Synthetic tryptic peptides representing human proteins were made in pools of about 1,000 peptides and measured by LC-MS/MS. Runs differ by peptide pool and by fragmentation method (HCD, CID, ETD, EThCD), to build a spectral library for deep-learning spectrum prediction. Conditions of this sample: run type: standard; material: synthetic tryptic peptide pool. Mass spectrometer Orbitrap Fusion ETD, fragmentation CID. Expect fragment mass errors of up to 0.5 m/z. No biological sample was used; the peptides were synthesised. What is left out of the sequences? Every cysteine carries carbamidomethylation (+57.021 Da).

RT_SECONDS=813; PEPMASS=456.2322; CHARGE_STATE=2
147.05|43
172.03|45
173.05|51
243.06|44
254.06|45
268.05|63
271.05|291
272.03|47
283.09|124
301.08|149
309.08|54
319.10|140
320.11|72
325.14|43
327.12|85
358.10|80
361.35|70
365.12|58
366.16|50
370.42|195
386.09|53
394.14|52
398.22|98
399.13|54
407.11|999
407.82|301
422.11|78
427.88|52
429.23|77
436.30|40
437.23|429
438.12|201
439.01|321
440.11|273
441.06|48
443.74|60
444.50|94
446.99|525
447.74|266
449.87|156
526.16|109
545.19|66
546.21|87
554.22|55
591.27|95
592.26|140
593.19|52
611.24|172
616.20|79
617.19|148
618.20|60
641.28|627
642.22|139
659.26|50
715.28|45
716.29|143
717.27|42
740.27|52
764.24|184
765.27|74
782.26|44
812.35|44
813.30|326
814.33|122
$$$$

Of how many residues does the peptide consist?
A total of 10 residues.

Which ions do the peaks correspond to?
641.28 = y7+ | 446.99 = precursor-H2O++ | 271.05 = b3+ | 611.24 = b7+ | 301.08 = y3+ | 642.22 = y7+ M+1 | 283.09 = y3-H2O+ | 526.16 = y6+ | 398.22 = y4+ | 358.10 = a4+ | 765.27 = b9+ | 386.09 = b4+ | 740.27 = y8+ | 254.06 = b3-NH3+ | 172.03 = b2+ | 243.06 = a3+ | 147.05 = y1+

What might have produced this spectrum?
- NGVDGAPGPK: 98%